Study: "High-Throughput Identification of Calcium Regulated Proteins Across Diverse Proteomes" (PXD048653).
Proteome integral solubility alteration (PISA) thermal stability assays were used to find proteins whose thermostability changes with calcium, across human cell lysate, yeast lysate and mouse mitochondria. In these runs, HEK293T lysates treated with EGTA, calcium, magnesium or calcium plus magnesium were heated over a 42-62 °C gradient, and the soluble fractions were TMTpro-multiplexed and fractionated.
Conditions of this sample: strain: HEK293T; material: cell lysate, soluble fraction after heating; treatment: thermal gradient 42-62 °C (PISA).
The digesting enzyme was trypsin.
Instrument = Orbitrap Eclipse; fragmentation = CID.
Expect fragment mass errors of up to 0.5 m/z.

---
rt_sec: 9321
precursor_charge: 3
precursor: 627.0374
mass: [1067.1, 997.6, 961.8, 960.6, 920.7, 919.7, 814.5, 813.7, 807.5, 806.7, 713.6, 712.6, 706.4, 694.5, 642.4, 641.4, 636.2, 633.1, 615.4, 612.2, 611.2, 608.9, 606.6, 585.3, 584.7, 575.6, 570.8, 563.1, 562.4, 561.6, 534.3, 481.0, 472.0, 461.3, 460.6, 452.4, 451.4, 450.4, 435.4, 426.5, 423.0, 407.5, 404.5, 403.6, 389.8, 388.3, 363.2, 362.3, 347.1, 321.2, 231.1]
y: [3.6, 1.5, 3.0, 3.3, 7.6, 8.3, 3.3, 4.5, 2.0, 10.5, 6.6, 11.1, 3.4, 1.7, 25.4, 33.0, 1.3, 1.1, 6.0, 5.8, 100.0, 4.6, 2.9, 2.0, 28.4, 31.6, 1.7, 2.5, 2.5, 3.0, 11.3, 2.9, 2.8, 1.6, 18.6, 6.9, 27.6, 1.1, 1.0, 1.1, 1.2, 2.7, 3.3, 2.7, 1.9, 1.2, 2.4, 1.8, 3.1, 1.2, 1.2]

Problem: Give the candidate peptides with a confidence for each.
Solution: (+304.21)-GAYPIIFTAW(+3.99)K(+304.21) (probable)

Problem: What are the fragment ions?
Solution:
mz,ion
611.2,b9-H2O 2+
641.4,y2
575.6,b8-H2O 2+
584.7,b8 2+
451.4,y1
460.6,b6 2+
712.6,y3
806.7,b5
919.7,b6
452.4,y1 iso1
713.6,y3 iso1
813.7,y4
960.6,y5
481.0,y5 2+
472.0,y5-H2O 2+
407.5,y4 2+
807.5,b5 iso1

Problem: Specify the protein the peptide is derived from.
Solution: Armadillo repeat-containing protein 6 (ARMC6, Q6NXE6), residues 135 to 145.

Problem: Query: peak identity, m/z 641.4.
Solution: The peak at m/z 641.4 is assigned to y2, which represents the last 2 residues (WK), charge 1+.

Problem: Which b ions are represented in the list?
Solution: b5, b6 and b8.